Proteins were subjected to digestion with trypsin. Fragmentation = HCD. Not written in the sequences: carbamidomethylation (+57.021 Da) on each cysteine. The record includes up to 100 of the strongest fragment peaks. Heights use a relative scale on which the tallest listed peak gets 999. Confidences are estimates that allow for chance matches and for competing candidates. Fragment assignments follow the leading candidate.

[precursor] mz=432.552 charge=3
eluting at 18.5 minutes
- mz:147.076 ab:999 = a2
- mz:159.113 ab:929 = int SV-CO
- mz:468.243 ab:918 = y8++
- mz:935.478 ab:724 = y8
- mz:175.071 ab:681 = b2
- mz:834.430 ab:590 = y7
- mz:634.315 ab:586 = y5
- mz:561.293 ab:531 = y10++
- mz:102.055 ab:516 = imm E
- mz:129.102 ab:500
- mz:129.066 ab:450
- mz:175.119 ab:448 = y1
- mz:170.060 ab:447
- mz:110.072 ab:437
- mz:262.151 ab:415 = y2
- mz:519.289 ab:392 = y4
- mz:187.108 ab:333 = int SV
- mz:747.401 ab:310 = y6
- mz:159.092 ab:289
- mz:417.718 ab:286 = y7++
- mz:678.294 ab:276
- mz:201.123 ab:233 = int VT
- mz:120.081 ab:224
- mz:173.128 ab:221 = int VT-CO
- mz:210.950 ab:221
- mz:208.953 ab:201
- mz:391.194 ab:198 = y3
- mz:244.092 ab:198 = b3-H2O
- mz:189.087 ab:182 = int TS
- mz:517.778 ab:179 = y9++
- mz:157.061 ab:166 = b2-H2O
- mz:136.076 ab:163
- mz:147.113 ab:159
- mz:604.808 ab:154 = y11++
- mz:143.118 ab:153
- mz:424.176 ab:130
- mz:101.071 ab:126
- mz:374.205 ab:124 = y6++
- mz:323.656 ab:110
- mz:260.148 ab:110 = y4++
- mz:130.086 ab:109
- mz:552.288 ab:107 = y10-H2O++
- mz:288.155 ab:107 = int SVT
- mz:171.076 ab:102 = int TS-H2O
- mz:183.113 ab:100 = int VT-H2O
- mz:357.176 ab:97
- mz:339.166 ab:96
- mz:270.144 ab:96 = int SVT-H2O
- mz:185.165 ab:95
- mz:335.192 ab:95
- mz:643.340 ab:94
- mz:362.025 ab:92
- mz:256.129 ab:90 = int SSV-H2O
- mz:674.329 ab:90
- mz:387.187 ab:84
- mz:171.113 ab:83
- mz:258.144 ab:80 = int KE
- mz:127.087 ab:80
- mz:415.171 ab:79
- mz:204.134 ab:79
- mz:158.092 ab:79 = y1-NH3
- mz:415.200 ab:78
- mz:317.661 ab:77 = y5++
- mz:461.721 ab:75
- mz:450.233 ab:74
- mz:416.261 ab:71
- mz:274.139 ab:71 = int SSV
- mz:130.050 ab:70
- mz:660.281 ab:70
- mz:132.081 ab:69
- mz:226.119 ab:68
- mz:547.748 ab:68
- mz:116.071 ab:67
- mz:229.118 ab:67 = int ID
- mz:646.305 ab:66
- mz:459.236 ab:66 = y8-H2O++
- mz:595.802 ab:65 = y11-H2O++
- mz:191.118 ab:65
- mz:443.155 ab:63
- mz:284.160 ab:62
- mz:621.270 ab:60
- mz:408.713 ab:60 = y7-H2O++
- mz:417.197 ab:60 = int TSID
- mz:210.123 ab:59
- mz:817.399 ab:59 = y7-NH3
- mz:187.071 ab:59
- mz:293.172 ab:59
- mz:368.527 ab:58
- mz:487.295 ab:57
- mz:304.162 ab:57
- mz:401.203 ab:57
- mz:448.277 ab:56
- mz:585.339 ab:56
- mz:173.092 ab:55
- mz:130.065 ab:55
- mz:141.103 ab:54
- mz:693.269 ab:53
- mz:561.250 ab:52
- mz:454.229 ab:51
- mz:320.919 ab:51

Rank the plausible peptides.
SSSVTSIDKESR
Confidence: confident, 99%

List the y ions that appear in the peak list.
y1, y2, y3, y4, y5, y6, y7, y8, y9, y10 and y11.